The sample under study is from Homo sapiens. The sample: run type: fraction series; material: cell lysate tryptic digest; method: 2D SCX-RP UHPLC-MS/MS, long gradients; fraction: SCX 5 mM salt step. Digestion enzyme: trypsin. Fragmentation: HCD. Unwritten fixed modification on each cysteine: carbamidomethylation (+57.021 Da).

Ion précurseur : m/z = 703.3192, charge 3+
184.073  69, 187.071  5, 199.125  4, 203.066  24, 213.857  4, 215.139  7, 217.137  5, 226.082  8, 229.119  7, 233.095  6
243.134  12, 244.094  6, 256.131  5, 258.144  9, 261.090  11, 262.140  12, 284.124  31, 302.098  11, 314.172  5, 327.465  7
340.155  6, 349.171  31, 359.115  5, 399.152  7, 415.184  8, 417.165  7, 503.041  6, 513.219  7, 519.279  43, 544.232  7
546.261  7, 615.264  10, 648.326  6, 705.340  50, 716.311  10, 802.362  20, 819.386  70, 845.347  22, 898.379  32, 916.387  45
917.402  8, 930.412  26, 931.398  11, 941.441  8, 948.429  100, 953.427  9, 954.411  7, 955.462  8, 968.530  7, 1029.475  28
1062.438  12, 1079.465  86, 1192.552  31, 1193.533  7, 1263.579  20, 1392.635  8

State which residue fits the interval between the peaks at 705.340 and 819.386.
The spacing of 114.046 matches asparagine (N), whose residue mass is 114.043.

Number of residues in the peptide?
Length: 20 residues.

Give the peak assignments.
m/z 262.140: y2+
m/z 349.171: y3+
m/z 519.279: y5+
m/z 648.326: y6+
m/z 705.340: y7+
m/z 819.386: y8+
m/z 948.429: y9+
m/z 1079.465: y10+
m/z 1192.552: y11+
m/z 1263.579: y12+
m/z 1392.635: y13+
m/z 203.066: b2+
m/z 417.165: b4+
m/z 716.311: b7+
m/z 845.347: b8+
m/z 916.387: b9+
m/z 1029.475: b10+
m/z 802.362: y8-NH3+
m/z 930.412: y9-H2O+
m/z 931.398: y9-NH3+
m/z 1062.438: y10-NH3+
m/z 284.124: b3-H2O+
m/z 399.152: b4-H2O+
m/z 898.379: b9-H2O+
m/z 187.071: GE internal
m/z 215.139: EL-CO internal
m/z 226.082: EN-H2O internal
m/z 233.095: ME-CO internal
m/z 243.134: EL internal
m/z 244.094: EN internal
m/z 258.144: GLS internal
m/z 261.090: ME internal
m/z 302.098: DGE internal
m/z 314.172: LEA internal
m/z 415.184: DGEL internal

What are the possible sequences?
- DSVDGELEALMENGEGLSDK	confident